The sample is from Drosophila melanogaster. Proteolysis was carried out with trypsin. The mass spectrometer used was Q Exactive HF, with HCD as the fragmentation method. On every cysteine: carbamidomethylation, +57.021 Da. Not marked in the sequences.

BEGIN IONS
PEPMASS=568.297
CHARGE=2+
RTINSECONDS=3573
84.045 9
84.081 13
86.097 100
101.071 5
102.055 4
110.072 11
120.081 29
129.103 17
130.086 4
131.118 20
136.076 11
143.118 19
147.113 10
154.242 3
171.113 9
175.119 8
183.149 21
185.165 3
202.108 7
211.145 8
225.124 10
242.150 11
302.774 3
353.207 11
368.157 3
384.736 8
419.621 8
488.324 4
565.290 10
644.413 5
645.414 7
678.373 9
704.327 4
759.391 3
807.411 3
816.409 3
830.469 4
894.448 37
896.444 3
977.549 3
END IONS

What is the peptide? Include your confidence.
LQSELGFWR, 98%

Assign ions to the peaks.
| m/z | ion |
|---|---|
| 84.045 | imm(E-H2O) |
| 86.097 | imm(L/I) |
| 101.071 | imm(Q) |
| 102.055 | imm(E) |
| 120.081 | imm(F) |
| 143.118 | internal LG-CO |
| 171.113 | internal LG |
| 175.119 | y1 |
| 225.124 | b2-NH3 |
| 242.150 | b2 |
| 565.290 | y4 |
| 678.373 | y5 |
| 807.411 | y6 |
| 894.448 | y7 |

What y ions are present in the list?
y1, y4, y5, y6 and y7.